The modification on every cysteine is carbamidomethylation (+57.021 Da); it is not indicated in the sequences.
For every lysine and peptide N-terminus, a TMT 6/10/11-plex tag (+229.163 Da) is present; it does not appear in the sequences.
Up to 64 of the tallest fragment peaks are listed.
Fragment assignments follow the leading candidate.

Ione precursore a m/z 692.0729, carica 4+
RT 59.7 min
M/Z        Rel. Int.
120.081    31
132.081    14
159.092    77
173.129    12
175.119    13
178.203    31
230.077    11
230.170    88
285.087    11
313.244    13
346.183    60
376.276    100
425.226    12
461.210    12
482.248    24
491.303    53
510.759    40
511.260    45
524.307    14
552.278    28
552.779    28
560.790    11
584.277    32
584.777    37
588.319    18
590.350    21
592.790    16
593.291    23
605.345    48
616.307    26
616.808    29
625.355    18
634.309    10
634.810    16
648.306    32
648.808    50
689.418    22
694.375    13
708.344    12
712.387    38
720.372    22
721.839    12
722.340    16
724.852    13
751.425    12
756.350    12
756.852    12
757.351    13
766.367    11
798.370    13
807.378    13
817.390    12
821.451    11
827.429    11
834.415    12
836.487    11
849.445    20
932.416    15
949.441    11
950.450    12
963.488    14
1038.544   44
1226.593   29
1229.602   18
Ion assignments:
120.081: immonium F
159.092: immonium W
230.077: internal DN
230.170: whole tag
376.276: y(1)
425.226: b(5)(2+)
482.248: b(6)(2+)
491.303: y(2)
510.759: b(7)(2+)
511.260: b(7)(2+)+i
524.307: b(2)
584.277: b(8)(2+)
584.777: b(8)(2+)+i
588.319: y(3)-NH3
605.345: y(3)
625.355: b(3)
648.306: b(9)(2+)
648.808: b(9)(2+)+i
694.375: b(4)-H2O
712.387: b(4)
720.372: y(4)
721.839: b(10)(2+)
722.340: b(10)(2+)+i
756.350: b(11)-H2O(2+)
756.852: b(11)-H2O(2+)+i
757.351: b(11)-H2O(2+)+2i
817.390: y(5)-NH3
821.451: a(5)
834.415: y(5)
849.445: b(5)
932.416: y(6)-NH3
949.441: y(6)
950.450: y(6)+i
963.488: b(6)
Matches:
1. FFTSHNGM(ox)QFSTWDNDNDK (0.99)
PTMs: oxidation on M8
Elemental formula: C116[13C]8H175N29[15N]2O39S
Precursor error: +1.1 ppm
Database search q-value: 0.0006
Source protein: Fibrinogen gamma chain (Fgg, Q8VCM7)
Location: 328-346
Species: Mus musculus
Measured neutral mass: 2764.262 Da
Residues the ladder does not order: F1-F2, S11-W13

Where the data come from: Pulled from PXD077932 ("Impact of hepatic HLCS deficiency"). The biological source of the sample is Mus musculus. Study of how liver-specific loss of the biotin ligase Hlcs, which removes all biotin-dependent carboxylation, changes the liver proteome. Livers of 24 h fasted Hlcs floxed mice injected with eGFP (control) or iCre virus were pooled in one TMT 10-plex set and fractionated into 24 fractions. Sample details: run type: fraction series; material: liver; genotype: Hlcs floxed; time: 24 h fasted; tmt mix: eGFP-injected control and iCre-injected Hlcs liver knockout; fraction: 7. Digest: trypsin. Fragmentation by HCD; spectra measured on Orbitrap Fusion Lumos.